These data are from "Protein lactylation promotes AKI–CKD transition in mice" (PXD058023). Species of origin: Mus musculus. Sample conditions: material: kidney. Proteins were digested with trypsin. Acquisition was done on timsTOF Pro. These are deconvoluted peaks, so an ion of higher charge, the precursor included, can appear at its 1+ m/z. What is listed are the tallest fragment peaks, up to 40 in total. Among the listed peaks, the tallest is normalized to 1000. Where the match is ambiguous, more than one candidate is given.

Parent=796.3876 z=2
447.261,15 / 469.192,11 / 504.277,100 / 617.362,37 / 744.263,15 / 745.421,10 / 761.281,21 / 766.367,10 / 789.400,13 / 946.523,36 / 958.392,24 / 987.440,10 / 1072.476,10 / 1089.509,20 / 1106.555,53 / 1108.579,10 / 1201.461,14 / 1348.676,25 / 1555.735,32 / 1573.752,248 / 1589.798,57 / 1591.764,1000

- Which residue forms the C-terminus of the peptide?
  Arginine (R).

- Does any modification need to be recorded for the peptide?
  Affirmative: carbamidomethylation on C5 and hydroxyisobutyrylation on K7.

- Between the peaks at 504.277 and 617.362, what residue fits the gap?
  The gap amounts to 113.085; the matching residue is leucine or isoleucine (L/I) at residue mass 113.084.

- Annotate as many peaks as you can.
  504.277 → y4
617.362 → y5 +I
946.523 → y7 +DK[hydroxyisobutyryl]
1106.555 → y8 +C[Carbamidomethyl]
1348.676 → y10 +LE
761.281 → b6
1089.509 → y8-NH3
469.192 → b4-NH3
744.263 → b6-NH3
958.392 → b7-NH3
1591.764 → prec

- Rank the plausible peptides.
  QDLEC[Carbamidomethyl]DK[hydroxyisobutyryl]ISLER
Confidence: high

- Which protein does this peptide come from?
  Cingulin-like protein 1 (Cgnl1, Q6AW69), residues 1109 to 1120 (not unique: other genes encoding it, 1).